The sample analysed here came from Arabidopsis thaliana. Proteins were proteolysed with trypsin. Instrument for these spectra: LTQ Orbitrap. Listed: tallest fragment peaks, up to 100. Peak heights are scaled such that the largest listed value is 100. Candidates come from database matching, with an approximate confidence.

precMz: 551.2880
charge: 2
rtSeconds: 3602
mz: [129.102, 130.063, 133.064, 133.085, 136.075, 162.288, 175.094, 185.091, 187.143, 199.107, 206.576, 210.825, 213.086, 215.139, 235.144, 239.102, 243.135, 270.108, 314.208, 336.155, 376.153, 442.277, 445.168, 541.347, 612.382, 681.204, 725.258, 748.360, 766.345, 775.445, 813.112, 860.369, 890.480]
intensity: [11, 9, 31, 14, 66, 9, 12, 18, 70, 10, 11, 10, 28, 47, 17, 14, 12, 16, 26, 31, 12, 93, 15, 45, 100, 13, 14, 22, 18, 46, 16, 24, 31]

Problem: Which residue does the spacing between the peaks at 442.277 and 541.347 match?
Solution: Here the gap is 99.070, a match for valine (V) with its residue mass of 99.068.

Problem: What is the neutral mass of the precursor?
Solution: Using (m/z − 1.00728) × 2, the mass is 1100.561 Da.

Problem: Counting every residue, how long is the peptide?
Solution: Its length is 11 residues.

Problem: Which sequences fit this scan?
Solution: GGPDYAVPLGR
How sure: 99%

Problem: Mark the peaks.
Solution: immonium Y = 136.075; internal PD-CO = 185.091; internal PD = 213.086; internal GPD = 270.108; internal PDY = 376.153; y4 = 442.277; y5 = 541.347; y6 = 612.382; y7 = 775.445; y8 = 890.480

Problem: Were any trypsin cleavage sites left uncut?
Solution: No, none.